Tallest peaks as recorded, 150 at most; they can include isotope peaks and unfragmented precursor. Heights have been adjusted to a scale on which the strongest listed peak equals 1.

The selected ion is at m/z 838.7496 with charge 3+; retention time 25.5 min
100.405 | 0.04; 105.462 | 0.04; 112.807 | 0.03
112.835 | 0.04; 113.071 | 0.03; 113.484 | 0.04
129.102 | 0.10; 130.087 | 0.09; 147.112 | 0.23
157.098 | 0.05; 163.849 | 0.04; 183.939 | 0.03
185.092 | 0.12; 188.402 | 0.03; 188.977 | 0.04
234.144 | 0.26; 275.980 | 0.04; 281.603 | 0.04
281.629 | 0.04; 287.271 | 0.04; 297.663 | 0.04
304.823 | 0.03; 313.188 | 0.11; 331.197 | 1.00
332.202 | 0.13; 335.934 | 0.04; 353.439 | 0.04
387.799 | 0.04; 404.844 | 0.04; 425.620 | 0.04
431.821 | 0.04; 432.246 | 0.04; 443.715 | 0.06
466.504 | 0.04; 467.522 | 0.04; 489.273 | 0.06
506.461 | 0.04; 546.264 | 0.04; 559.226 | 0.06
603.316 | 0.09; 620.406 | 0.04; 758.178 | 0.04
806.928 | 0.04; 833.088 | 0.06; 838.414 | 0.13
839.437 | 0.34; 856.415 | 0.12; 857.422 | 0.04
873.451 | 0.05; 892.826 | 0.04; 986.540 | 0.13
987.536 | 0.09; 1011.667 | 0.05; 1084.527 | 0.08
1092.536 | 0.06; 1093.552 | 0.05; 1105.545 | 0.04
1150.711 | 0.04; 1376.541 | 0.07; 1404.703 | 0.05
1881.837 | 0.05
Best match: GTARFGHEGRTWGDLGAAAGGGTPSK (0.90)
Chemical formula: C107H164N36O35 | Error: +4.4 ppm | Intensity explained: 58% | Protein match: cAMP-dependent protein kinase type II-beta regulatory subunit (PRKAR2B, P31323) | Position in protein: 47-72 | Organism: Homo sapiens | Neutral mass: 2513.227 Da
Peak annotations: 129.102: y1-H2O+; 130.087: y1-NH3+; 147.112: y1+; 157.098: y3-H2O++; 185.092: int PS; 234.144: y2+; 313.188: y3-H2O+; 331.197: y3+; 332.202: y3+ 13C; 432.246: y4+; 489.273: y5+; 603.316: y7+; 833.088: precursor-NH3+++; 856.415: b8+; 857.422: b8+ 13C; 873.451: y11+; 986.540: y12+; 987.536: y12+ 13C; 1084.527: y13-NH3+; 1092.536: b23++

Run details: Organism: Homo sapiens. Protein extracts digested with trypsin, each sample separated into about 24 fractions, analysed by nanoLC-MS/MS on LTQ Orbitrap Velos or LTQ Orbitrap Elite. The digest was prepared with trypsin. The technique used to fragment the peptides was HCD.